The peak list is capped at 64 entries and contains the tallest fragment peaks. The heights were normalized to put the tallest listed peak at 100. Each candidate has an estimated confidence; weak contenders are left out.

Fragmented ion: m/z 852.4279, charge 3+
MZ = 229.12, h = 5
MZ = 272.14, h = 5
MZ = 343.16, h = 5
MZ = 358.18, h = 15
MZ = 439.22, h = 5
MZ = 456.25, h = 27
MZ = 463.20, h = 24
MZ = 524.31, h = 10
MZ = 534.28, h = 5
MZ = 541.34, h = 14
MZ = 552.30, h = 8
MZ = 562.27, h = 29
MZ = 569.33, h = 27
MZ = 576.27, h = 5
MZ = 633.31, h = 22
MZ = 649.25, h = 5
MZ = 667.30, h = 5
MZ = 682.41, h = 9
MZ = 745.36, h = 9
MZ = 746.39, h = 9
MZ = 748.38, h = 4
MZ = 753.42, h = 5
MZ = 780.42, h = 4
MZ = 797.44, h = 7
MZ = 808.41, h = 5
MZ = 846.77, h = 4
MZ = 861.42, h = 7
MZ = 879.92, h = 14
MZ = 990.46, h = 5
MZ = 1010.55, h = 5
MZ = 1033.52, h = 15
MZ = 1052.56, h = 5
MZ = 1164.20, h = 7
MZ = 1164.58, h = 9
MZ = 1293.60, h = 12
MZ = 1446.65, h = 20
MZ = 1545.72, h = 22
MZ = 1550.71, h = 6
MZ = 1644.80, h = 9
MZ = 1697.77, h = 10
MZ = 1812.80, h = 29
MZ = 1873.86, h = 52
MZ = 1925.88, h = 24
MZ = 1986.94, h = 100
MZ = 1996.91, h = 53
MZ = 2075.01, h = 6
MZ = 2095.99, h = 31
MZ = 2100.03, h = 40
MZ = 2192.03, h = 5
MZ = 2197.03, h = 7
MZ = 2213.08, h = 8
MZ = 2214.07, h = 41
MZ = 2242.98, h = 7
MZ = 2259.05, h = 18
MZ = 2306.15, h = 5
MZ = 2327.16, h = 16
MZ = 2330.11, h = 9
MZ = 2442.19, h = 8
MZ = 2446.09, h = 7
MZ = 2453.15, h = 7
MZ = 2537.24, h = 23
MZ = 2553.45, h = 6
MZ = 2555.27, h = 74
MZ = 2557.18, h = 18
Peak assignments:
1986.94  y17
2555.27  parent
1873.86  y16
2214.07  y19
2100.03  y18
569.33  b5
456.25  b4
1545.72  y13
1446.65  y12
2327.16  y20
879.92  y15 2+
541.34  a5
682.41  b6
745.36  y7
1644.80  y14
2442.19  y21
552.30  b5-NH3
2197.03  y19-NH3
797.44  b7
343.16  DIN internal
439.22  b4-NH3
1010.55  b9
229.12  b2
780.42  b7-NH3
Best match: LDINLLDNVVNC(+71.04)LYHGEGAQQR
Confidence in the match: 99%
PTMs: propionamide on C12; Chemical formula: C109H175N33O36S; Precursor mass error: +0.8 ppm; Intensity explained: 52%; Backbone bonds with an ion: 11 of 21; Protein: Exportin-1 (XPO1, O14980); Position in protein: 23-44; Species: Homo sapiens; Order not fixed by the main ion series: N11-H15, G16-R22

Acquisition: This sample is of Homo sapiens origin. Experimental condition: material: cerebral cortex; clinical group: chronic traumatic encephalopathy; extract: sarkosyl-insoluble fraction. Digestion was done with trypsin. The instrument was timsTOF Pro.